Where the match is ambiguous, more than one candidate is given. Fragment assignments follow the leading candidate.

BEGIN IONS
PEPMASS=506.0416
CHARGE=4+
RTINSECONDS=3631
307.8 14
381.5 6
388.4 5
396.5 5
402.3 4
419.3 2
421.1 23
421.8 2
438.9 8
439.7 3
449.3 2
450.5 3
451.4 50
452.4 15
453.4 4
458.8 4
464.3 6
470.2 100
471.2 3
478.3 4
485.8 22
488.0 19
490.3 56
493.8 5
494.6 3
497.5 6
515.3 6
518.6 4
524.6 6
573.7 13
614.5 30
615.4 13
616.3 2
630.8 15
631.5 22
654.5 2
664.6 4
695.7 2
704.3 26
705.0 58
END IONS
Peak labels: [(470.2, "b(9)^3+"), (451.4, "y(1)"), (614.5, "y(2)"), (704.3, "b(9)^2+"), (421.1, "b(8)^3+"), (452.4, "y(1) isotope"), (630.8, "b(8)^2+"), (307.8, "y(2)^2+"), (573.7, "b(7)^2+"), (615.4, "y(2) isotope"), (438.9, "y(4)^2+"), (654.5, "b(3)")]
Best match: [TMTpro]-LVHHILQDM[Oxidation]YK[TMTpro], confident, 99%
Elemental formula: C80[13C]14H151N19[15N]4O23S; Theoretical neutral mass: 2020.1425 Da; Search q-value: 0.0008; Order taken from the database: L1-H3, H4-Q7

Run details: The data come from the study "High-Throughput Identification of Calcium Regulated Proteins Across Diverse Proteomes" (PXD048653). The material is from Homo sapiens. Recorded for this sample: strain: HEK293T; material: cell lysate, soluble fraction after heating; treatment: thermal gradient 42-62 °C (PISA); fraction: 3. Digestion enzyme: trypsin. Data were collected with CID fragmentation on Orbitrap Eclipse. MS2 resolution: low (0.5 m/z tolerance).